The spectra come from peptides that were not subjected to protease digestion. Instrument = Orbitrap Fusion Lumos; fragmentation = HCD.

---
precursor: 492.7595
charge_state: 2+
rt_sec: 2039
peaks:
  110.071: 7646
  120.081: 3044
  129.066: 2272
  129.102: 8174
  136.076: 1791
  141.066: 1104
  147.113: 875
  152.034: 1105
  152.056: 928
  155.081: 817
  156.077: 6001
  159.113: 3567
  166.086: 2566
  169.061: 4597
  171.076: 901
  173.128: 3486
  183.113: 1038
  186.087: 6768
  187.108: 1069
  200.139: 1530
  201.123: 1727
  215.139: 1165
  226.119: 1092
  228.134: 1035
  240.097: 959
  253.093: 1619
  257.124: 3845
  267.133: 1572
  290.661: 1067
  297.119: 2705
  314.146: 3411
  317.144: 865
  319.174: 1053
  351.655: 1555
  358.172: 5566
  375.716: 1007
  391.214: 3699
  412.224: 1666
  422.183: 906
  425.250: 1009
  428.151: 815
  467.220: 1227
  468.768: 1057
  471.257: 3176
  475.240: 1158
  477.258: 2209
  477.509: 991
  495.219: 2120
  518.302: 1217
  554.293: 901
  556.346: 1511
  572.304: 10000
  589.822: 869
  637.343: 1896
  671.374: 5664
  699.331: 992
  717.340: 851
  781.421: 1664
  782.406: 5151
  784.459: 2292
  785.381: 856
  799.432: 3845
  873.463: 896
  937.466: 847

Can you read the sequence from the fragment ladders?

From precursor m/z 492.7595 and charge 2+, the neutral mass comes to 983.504 Da.

y-ion ladder, read starting at the C-terminus, from H2O plus a proton (19.018):
y1 156.077: +137.059 = H
y2 257.124: +101.047 = T
y3 358.172: +101.048 = T
y4 471.257: +113.085 = L/I
y5 572.304: +101.047 = T
y6 671.374: +99.070 = V
y7 799.432: +128.058 = Q
Difference between MH+ and the last y ion: 185.08 = perhaps A + N, or G + Q (order unknown)

The b series goes from the N-terminus, and its starting value is a proton (1.007):
b2 186.087: +185.080 = perhaps A + N, or G + Q (order unknown)
b3 314.146: +128.059 = Q

From these steps alone: [gap 185.080]QVTLTTH. Any L could be I.

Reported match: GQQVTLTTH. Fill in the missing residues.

- GQ: calculated 185.080, observed 185.080
The whole peptide comes to 983.504 Da, against 983.504 measured.

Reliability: near certain, 99%
Fragment ions:
156.077	y1
257.124	y2
358.172	y3
471.257	y4
572.304	y5
671.374	y6
799.432	y7
186.087	b2
314.146	b3
554.293	y5-H2O
781.421	y7-H2O
782.406	y7-NH3
391.214	y7-H2O^2
169.061	b2-NH3
297.119	b3-NH3
173.128	internal-VT-CO
183.113	internal-VT-H2O
200.139	internal-QV-CO
201.123	internal-VT
215.139	internal-TL
228.134	internal-QV
110.071	imm. H